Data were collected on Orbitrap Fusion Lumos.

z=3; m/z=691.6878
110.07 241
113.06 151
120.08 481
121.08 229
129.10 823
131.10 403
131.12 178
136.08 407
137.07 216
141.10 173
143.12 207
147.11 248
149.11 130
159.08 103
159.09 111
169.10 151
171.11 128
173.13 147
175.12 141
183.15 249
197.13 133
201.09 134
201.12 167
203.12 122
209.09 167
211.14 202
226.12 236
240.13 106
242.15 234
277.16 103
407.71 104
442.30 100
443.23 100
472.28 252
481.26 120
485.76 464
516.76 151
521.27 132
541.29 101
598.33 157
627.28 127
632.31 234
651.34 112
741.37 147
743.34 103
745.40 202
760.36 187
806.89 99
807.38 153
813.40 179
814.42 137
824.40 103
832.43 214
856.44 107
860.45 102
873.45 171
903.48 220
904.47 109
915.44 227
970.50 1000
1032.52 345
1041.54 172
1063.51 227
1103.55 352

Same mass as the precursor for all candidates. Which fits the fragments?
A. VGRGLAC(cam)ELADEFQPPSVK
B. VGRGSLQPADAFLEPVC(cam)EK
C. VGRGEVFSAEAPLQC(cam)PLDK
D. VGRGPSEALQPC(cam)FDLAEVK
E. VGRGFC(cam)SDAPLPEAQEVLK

C, i.e. VGRGEVFSAEAPLQC(cam)PLDK. Series b and y, matched ions: 3 for A, 2 for B, 15 for C, 3 for D and 1 for E.

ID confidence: high, 99%
Ion assignments: 120.08 imm. F, 129.10 a2, 141.10 internal AP-CO, 147.11 y1, 159.08 internal SA, 169.10 internal AP, 183.15 internal PL-CO, 201.09 internal AE, 211.14 internal PL, 242.15 internal LQ, 407.71 b8-H2O²⁺, 443.23 b9-H2O²⁺, 472.28 y4, 485.76 y8²⁺, 516.76 b10²⁺, 521.27 y9²⁺, 598.33 b6, 632.31 y5, 743.34 y6-NH3, 745.40 b7, 814.42 b8-H2O, 832.43 b8, 873.45 y7, 903.48 b9, 904.47 b9 iso1, 970.50 y8, 1032.52 b10, 1041.54 y9, 1103.55 b11